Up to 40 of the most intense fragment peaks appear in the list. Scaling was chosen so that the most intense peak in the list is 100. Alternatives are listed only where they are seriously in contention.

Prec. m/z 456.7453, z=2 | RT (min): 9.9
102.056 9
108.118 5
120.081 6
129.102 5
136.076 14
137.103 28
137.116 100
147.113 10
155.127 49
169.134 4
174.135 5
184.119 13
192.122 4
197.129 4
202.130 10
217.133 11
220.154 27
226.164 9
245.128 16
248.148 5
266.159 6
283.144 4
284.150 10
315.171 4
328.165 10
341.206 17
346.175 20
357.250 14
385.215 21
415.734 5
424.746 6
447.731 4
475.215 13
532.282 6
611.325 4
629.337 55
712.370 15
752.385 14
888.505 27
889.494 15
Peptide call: K(+8.01)M(+15.99)PFTEK(+8.01)
Conf.: 0.99
Alternatives: none
Modifications: a heavy SILAC label on K1, oxidation on M2 and a heavy SILAC label on K7; Theoretical neutral mass: 911.4757 Da; Mass error: +0.3 ppm; Explained intensity: 60%; Bonds covered: 4 of 6; Organism: Homo sapiens; Measured neutral mass: 911.476 Da
Annotation: immonium E 102.056, immonium F 120.081, y1-H2O 137.116, y1 155.127, b2-CH4SO 220.154, y2-H2O 266.159, b2 284.150, y5++ 315.171, int(PFT-H2O) 328.165, int(PFT) 346.175, y3 385.215, precursor-CH4SO++ 424.746, int(PFTE) 475.215, y4 532.282, y5-H2O 611.325, y5 629.337, y6-CH4SO 712.370

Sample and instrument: The biological source of the sample is Homo sapiens. Experimental condition: strain: HEK293T; material: nuclear extract pull-down; extract: mononucleosome pull-down, in-gel digest; bait: H2AK119ub1 mononucleosome and unmodified H2A mononucleosome mixed. The proteins had been digested by trypsin. Fragment spectra were generated by HCD and measured on Q Exactive.